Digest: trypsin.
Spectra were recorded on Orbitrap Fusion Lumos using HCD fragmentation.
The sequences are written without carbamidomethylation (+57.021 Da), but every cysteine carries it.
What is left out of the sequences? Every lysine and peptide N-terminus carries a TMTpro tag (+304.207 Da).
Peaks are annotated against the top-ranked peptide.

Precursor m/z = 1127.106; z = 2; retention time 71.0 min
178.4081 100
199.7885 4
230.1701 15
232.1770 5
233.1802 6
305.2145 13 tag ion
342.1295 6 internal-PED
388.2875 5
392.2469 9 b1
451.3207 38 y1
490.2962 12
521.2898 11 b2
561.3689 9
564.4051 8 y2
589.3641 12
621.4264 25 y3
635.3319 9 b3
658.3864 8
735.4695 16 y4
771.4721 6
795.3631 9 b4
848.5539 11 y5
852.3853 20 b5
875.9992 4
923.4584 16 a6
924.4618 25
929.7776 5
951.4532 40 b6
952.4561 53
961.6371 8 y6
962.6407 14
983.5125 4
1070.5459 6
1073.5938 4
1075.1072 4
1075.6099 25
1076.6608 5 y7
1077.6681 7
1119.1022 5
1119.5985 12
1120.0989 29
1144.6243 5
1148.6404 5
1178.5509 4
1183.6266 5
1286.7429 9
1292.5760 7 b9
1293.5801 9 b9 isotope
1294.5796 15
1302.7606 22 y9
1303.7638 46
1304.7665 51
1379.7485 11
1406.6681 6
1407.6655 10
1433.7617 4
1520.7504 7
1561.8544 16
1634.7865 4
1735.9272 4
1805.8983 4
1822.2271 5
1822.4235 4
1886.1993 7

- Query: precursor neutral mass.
  2252.197 Da, from (m/z − 1.00728) × 2.

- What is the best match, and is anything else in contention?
  SENCGVPEDLLNGLK
Probability: 0.99

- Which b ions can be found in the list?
  b1, b2, b3, b4, b5, b6 and b9.